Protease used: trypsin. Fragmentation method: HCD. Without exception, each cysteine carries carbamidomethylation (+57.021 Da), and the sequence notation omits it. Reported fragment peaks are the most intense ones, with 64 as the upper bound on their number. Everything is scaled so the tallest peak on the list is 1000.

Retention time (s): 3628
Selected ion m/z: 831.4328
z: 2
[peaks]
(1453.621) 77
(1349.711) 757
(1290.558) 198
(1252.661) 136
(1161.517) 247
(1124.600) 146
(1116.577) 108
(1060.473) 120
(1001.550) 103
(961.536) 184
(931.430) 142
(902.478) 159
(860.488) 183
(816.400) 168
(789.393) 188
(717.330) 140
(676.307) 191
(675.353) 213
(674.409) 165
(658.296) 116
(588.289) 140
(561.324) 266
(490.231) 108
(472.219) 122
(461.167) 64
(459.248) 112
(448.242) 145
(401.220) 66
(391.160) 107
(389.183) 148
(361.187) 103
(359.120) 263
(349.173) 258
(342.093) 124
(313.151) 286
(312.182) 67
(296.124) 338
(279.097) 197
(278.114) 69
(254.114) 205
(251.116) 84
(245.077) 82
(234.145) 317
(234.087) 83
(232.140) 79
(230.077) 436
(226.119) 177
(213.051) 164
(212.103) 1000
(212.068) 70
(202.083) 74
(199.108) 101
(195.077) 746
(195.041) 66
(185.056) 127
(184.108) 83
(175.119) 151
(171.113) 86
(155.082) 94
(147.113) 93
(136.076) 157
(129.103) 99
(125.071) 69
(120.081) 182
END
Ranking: {"NPTPGAYTWILVDSK": "99%"}
Mods: none
Formula: C77H116N18O23
Monoisotopic mass: 1660.8461 Da
Matched intensity: 55%
Measured neutral mass: 1660.851 Da
Labelled peaks: 129.10 is y1-H2O, 136.08 is immonium Y, 147.11 is y1, 155.08 is internal PG, 171.11 is internal PT-CO, 184.11 is a2, 195.08 is b2-NH3, 199.11 is internal PT, 212.10 is b2, 226.12 is internal PGA, 234.15 is y2, 296.12 is b3-NH3, 313.15 is b3, 349.17 is y3, 389.18 is internal PGAY, 401.22 is internal TWI, 448.24 is y4, 490.23 is internal PGAYT, 561.32 is y5, 674.41 is y6, 676.31 is internal PGAYTW, 860.49 is y7, 961.54 is y8, 1124.60 is y9, 1252.66 is y11, 1349.71 is y12
Likely interfering peptide: DNEFMTADNYETEDVEEFHR [z=3] - 175.12 is y1, 230.08 is b2, 359.12 is b3, 459.25 is y3, 588.29 is y4, 717.33 is y5, 816.40 is y6, 931.43 is y7, 1060.47 is y8, 1161.52 is y9, 1290.56 is y10, 1453.62 is y11